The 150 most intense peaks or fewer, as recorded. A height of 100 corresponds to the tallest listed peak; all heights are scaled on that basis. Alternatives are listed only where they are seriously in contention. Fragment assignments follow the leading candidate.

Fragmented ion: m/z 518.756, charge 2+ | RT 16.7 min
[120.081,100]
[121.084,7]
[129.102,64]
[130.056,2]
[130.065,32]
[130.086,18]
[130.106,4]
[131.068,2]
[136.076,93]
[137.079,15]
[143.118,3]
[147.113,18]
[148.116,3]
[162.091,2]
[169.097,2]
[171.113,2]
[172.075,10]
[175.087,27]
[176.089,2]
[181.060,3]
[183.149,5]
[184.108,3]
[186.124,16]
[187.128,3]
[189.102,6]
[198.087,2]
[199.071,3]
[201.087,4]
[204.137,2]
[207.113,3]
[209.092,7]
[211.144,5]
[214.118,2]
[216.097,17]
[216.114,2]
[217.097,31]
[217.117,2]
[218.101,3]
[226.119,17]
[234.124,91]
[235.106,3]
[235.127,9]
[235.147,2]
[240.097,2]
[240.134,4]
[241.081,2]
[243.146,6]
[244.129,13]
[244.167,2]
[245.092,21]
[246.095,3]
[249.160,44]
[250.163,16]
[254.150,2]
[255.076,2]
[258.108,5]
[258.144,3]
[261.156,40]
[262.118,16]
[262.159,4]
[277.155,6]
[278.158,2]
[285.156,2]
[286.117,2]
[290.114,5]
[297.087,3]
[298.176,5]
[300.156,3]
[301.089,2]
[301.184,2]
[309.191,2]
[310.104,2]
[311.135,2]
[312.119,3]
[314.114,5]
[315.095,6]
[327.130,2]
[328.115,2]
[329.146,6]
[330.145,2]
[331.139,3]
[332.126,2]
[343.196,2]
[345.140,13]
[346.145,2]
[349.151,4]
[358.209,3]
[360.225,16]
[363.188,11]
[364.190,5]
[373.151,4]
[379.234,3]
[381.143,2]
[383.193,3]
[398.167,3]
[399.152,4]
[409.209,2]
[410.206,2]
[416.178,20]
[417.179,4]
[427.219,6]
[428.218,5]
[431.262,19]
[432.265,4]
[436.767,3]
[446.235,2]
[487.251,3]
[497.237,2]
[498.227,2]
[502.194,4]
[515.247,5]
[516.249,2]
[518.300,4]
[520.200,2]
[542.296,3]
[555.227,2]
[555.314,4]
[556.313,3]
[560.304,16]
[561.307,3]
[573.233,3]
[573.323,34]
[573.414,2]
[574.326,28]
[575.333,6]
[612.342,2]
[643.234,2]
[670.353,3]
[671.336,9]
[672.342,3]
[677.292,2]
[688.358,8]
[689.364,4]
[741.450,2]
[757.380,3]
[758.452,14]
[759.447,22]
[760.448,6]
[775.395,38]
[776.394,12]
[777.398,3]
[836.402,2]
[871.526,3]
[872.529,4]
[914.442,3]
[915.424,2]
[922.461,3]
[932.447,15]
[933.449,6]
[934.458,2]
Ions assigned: 147.11 = y1 +K, 261.16 = y2 +N, 360.23 = y3 +V, 431.26 = y4 +A, 560.30 = y5 +E, 688.36 = y6 +Q, 775.40 = y7 +S, 922.46 = y8 +F, 262.12 = b2 +NF, 349.15 = b3 +S, 677.29 = b6 +QEA, 129.10 = y1-H2O, 130.09 = y1-NH3, 243.15 = y2-H2O, 244.13 = y2-NH3, 343.20 = y3-NH3, 542.30 = y5-H2O, 670.35 = y6-H2O, 671.34 = y6-NH3, 757.38 = y7-H2O, 245.09 = b2-NH3, 331.14 = b3-H2O, 332.13 = b3-NH3, 234.12 = a2, 285.16 = AVN internal, 300.16 = EAV internal, 311.14 = QEA-H2O internal, 327.13 = SQE-H2O internal, 329.15 = QEA internal, 345.14 = SQE internal, 416.18 = SQEA internal, 120.08 = immonium F, 121.08 = immonium F isotope, 148.12 = y1 isotope, 235.13 = a2 isotope, 246.10 = b2-NH3 isotope, 262.16 = y2 isotope, 346.15 = SQE internal isotope, 417.18 = SQEA internal isotope, 432.27 = y4 isotope, 561.31 = y5 isotope, 672.34 = y6-NH3 isotope, 689.36 = y6 isotope, 776.39 = y7 isotope, 777.40 = y7 2nd isotope
Best hit: NFSQEAVNK
Estimated confidence: 99%
Monoisotopic mass: 1035.4985 Da | Bonds covered: 8 of 8 | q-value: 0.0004

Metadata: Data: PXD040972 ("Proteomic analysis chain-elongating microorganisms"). Recorded for this sample: organism: Clostridium kluyveri-dominated enrichment culture; material: cell pellet; medium: mineral medium. Proteins were proteolysed with trypsin. Instrument = Q Exactive; fragmentation = HCD.